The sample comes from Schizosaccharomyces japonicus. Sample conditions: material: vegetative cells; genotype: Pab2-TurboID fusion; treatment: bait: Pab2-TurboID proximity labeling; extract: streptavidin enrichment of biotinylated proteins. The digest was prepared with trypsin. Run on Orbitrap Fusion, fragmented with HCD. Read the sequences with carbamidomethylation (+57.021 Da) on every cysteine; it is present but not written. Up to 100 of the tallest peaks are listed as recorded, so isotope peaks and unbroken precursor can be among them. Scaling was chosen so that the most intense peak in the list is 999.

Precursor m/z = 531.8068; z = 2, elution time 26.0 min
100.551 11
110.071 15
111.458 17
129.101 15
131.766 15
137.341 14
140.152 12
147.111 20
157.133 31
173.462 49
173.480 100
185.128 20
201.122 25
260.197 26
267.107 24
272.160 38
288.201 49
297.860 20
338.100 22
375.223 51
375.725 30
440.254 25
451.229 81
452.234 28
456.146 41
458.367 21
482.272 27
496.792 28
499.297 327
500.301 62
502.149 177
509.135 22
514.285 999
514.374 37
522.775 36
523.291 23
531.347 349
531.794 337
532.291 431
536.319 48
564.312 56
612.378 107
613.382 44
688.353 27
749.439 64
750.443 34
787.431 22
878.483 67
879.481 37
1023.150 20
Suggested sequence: ALEHIPLNR
Posterior probability: 0.98
Formula: C47H79N15O13; Calculated mass: 1061.5982 Da; Intensity explained: 28%; Bond coverage: 4 of 8; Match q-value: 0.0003; Protein match: Pumilio homology domain family member 3 (puf3, B6JWB2); Order taken from the database: A1-L2, P6-R9
Peak labels:
immonium H	110.071
a2	157.133
b2	185.128
y6 2+	375.223
y6 2+ M+1	375.725
b4	451.229
b4 M+1	452.234
y4-NH3	482.272
y4	499.297
y4 M+1	500.301
prec-NH3 2+	523.291
a5	536.319
b5	564.312
y5	612.378
y5 M+1	613.382
y6	749.439
y6 M+1	750.443
y7	878.483
y7 M+1	879.481